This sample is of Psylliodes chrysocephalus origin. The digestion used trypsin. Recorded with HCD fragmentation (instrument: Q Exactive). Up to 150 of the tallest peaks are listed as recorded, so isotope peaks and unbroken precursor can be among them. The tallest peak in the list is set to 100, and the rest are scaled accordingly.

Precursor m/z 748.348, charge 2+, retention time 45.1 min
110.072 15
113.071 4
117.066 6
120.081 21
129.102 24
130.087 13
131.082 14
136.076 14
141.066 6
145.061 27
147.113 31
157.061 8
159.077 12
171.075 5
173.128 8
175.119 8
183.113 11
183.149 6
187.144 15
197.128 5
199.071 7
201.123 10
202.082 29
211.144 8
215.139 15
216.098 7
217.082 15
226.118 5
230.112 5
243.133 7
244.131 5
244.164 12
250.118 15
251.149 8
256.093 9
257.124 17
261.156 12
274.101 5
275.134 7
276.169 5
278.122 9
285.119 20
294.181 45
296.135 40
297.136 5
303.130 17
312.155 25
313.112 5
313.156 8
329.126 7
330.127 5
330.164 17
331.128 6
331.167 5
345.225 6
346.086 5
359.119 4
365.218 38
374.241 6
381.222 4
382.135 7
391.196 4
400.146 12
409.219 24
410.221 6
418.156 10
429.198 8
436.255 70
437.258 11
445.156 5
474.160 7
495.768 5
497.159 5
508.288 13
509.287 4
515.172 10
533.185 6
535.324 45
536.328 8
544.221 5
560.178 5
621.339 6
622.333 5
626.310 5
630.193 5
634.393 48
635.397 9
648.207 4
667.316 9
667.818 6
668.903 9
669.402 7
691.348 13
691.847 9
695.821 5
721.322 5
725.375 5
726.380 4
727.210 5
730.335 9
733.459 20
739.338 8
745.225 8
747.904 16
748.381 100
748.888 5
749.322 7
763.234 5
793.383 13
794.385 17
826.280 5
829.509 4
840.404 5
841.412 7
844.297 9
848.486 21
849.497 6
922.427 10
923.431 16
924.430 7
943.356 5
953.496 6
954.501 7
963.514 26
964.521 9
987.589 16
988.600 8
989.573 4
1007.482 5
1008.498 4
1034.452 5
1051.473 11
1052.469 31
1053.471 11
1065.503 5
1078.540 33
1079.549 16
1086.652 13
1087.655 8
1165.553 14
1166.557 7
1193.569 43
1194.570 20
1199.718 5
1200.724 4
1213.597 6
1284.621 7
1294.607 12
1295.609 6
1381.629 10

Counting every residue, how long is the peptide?
Peptide length = 15 residues.

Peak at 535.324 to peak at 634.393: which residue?
A gap of 99.069 fits valine (V), residue mass 99.068.

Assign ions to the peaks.
436.255 y4
634.393 y6
294.181 y2
535.324 y5
1193.569 y11
365.218 y3
1078.540 y10
147.113 y1
202.082 b3
145.061 b2
963.514 y9
129.102 y1-H2O
848.486 y8
120.081 immonium F
285.119 b4-H2O
1194.570 y11 iso1
733.459 y7
303.130 b4
1079.549 y10 iso1
217.082 int TD
131.082 int GT-CO
130.087 y1-NH3
159.077 int GT
400.146 b5-H2O
1294.607 y12
437.258 y4 iso1
418.156 b5
515.172 b6-H2O
964.521 y9 iso1
256.093 int GTD-H2O
635.397 y6 iso1
667.316 y13-H2O²⁺
844.297 b9-H2O
536.328 y5 iso1
745.225 b8-H2O
739.338 precursor-H2O²⁺
429.198 int DDVV
216.098 int GGT
275.134 a4
199.071 int TD-H2O
117.066 a2
849.497 y8 iso1
141.066 int GT-H2O
533.185 b6
667.818 y13-H2O²⁺ iso1
1295.609 y12 iso1
276.169 y2-H2O
943.356 b10-H2O
274.101 int GTD
346.086 int DDD
330.127 int DDV
445.156 int DDDV
763.234 b8
695.821 y14-H2O²⁺
648.207 b7

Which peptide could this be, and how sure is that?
{"SGGTDDDDVVVAAFK": 0.99}

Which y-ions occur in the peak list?
y1, y2, y3, y4, y5, y6, y7, y8, y9, y10, y11 and y12.

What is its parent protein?
EF-hand domain-containing protein (PSYICH_LOCUS14767, A0A9P0D530), residues 120 to 134.

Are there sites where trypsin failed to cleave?
Count: 0.

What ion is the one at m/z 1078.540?
At m/z 1078.540 the ion is y10, which denotes the last 10 residues (DDDVVVAAFK), charge 1+.